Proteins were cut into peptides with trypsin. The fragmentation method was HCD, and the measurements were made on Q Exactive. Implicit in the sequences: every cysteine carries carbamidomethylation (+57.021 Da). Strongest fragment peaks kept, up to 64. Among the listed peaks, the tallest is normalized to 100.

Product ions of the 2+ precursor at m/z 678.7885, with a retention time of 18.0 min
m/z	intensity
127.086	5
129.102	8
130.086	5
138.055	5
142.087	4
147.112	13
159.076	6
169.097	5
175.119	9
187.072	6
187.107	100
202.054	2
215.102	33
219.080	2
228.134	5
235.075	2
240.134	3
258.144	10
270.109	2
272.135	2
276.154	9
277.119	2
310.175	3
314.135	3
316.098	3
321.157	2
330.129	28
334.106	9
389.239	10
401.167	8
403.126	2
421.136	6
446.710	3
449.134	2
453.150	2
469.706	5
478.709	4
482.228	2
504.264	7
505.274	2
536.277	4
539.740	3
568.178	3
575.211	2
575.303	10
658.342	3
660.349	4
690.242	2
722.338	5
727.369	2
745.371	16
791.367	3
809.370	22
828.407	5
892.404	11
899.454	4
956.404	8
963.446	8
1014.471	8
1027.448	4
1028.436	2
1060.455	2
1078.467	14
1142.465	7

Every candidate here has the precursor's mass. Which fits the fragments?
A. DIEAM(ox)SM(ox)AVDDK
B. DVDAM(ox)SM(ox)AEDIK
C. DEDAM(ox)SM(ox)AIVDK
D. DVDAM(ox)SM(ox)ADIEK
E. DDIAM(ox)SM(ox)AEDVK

Option D. Matches among the b and y ions: 1 for A, 12 for B, 1 for C, 14 for D and 1 for E.

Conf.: 0.99
Marked peaks: {"y1-H2O": 129.102, "y1-NH3": 130.086, "y1": 147.112, "int. DA-CO": 159.076, "int. DA": 187.072, "a2": 187.107, "b2": 215.102, "int. AM(ox)": 219.080, "int. M(ox)S": 235.075, "y2-H2O": 258.144, "y2": 276.154, "b3": 330.129, "int. DAM(ox)": 334.106, "y3": 389.239, "b4": 401.167, "int. DAM(ox)S": 421.136, "y8-CH4SO^2": 446.710, "int. AM(ox)SM(ox)": 453.150, "y8-H2O^2": 469.706, "y8^2": 478.709, "y4": 504.264, "y5": 575.303, "y6-CH4SO": 658.342, "y6": 722.338, "y7-CH4SO": 745.371, "y7": 809.370, "y8-CH4SO": 892.404, "y8": 956.404, "y9-CH4SO": 963.446, "y9": 1027.448, "y10-CH4SO": 1078.467, "y10": 1142.465}